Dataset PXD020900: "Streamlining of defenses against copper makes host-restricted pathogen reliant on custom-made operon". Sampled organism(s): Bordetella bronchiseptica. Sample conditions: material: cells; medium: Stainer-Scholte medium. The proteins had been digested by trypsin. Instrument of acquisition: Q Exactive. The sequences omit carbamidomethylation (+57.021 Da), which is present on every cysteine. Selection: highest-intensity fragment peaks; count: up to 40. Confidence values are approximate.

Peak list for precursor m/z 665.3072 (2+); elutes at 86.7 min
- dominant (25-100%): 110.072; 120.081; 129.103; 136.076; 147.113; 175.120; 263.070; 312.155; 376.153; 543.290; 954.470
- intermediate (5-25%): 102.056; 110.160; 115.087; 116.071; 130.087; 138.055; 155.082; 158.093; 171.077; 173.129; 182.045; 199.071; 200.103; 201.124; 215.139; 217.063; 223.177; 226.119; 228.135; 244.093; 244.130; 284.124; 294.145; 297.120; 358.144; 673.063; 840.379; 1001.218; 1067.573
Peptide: M(ox)DLPQADPEAAR (90%)
Modifications: oxidation on M1 | Theoretical neutral mass: 1328.6031 Da | Error: -2.4 ppm | Matched intensity: 52% | Bond coverage: 4 of 11 | Source protein: Elongation factor 4 (lepA, Q7WD30) | Residues: 133-144 | Taxon: Bordetella bronchiseptica | Stretches of unproven order: M1-D2, P4-D7, P8-A11
Matched peaks:
m/z 102.056: immonium E
m/z 158.093: y1-NH3
m/z 175.120: y1
m/z 199.071: b2-CH4SO
m/z 200.103: int(QA)
m/z 226.119: int(PQ)
m/z 263.070: b2
m/z 284.124: int(ADP)
m/z 312.155: b3-CH4SO
m/z 358.144: b3-H2O
m/z 376.153: b3
m/z 543.290: y5
m/z 840.379: y8-NH3
m/z 954.470: y9